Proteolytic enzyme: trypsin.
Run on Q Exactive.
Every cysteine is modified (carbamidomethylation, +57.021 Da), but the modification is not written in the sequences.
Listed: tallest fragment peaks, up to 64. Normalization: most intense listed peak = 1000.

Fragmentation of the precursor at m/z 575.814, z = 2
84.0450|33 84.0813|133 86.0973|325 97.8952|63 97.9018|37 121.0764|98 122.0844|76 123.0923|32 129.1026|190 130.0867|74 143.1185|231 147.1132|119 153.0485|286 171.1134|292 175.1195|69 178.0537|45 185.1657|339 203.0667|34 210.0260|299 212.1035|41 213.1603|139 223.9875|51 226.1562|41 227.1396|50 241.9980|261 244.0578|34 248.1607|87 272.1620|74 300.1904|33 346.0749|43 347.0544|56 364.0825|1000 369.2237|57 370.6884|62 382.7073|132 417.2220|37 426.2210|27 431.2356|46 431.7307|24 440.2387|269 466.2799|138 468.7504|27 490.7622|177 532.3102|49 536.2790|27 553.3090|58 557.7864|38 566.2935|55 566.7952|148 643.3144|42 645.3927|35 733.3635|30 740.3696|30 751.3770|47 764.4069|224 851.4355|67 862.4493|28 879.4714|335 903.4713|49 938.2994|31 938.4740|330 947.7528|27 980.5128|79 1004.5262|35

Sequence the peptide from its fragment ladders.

At charge 2+, a precursor m/z of 575.814 gives a neutral mass of 1149.613 Da.

Reading the y ions from the C-terminus, with water plus a proton (19.018) as the start:
y1 175.1195: +156.1017 = R
y3 369.2237: +194.1042 = a gap consistent with P + P
y4 466.2799: +97.0562 = P
y5 553.3090: +87.0291 = S
y7 764.4069: +211.0979 = maybe N + P; order not shown
y8 851.4355: +87.0286 = S
y9 938.4740: +87.0385 = S
From the end of the y ladder to the whole peptide (MH+): 212.15 = maybe L/I + V; order not shown

For the b series, read from the N-terminus and start from a proton (1.007):
b2 213.1603: +212.1530 = maybe L/I + V; order not shown
b3 300.1904: +87.0301 = S
b(n) 879.4714: +579.2810 = a gap that this step does not resolve
Delta (MH+ - H2O - last b): 253.14 = maybe P + R; order not shown

The complement of y 369.2237 lies 97.07 from b 879.4714: P
The complement of y 175.1195 lies 97.04 from b 879.4714: P

Combined: [212.1530 Da]SS[211.0979 Da]SPPPR. These steps give only the mass of each gap.

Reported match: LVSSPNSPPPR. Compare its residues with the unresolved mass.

Gap 212.1530 -> LV (212.152)
Gap 211.0979 -> PN (211.096)
Whole peptide: calculated 1149.614 Da, measured 1149.613.

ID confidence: 98%
Identified fragments: 185.1657 [a2]; 879.4714 [b9]; 938.4740 [y9]; 86.0973 [immonium L/I]; 764.4069 [y7]; 213.1603 [b2]; 466.2799 [y4]; 382.7073 [y7++]; 175.1195 [y1]; 851.4355 [y8]; 553.3090 [y5]; 369.2237 [y3]; 417.2220 [y8-H2O++]; 300.1904 [b3]; 536.2790 [y5-NH3]; 426.2210 [y8++]